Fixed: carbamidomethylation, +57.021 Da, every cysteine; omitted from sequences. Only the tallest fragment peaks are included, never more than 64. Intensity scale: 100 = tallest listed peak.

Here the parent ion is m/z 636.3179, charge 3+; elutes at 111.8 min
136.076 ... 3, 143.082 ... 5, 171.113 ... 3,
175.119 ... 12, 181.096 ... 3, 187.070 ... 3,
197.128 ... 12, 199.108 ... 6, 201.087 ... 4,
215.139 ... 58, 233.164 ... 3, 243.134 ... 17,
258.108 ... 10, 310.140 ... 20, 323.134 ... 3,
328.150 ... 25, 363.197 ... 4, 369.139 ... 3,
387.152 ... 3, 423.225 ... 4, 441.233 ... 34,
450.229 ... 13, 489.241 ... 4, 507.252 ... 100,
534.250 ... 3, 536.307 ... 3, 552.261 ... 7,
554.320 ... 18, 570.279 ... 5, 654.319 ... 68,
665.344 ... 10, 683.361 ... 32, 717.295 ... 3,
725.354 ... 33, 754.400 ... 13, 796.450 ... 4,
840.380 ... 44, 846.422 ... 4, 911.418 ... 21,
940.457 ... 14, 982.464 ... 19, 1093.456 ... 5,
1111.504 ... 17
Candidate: EIPTELIEAADAFGSTSR (99%)
Share of listed intensity explained: 90%
Bonds covered: 14 of 17
Protein match: ABC transporter permease/substrate binding protein (IGS65_002940, A0AAX1K4T5)
Protein positions: 181-198
Observed mass: 1905.932 Da
Fragment assignments:
AA internal	143.082
PT-CO internal	171.113
y1	175.119
PT-H2O internal	181.096
AD internal	187.070
PT internal	199.108
EA internal	201.087
a2	215.139
b2	243.134
AAD internal	258.108
PTE-H2O internal	310.140
PTE internal	328.150
y3	363.197
EAAD internal	387.152
b4-H2O	423.225
b4	441.233
y4	450.229
y5-H2O	489.241
y5	507.252
b5-H2O	552.261
PTELI internal	554.320
b5	570.279
y6	654.319
b6-H2O	665.344
b6	683.361
y7	725.354
b7	796.450
y8	840.380
y9	911.418
y10	982.464
y11	1111.504

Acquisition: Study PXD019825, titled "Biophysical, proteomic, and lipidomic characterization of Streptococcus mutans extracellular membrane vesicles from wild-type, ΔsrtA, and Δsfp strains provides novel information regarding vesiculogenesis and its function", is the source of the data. organism=Streptococcus mutans serotype C. The sample: material: cytoplasmic membrane; medium: Terleckyj defined medium; genotype: sfp deletion. The peptides come from proteins digested with trypsin. Instrument | Q Exactive HF.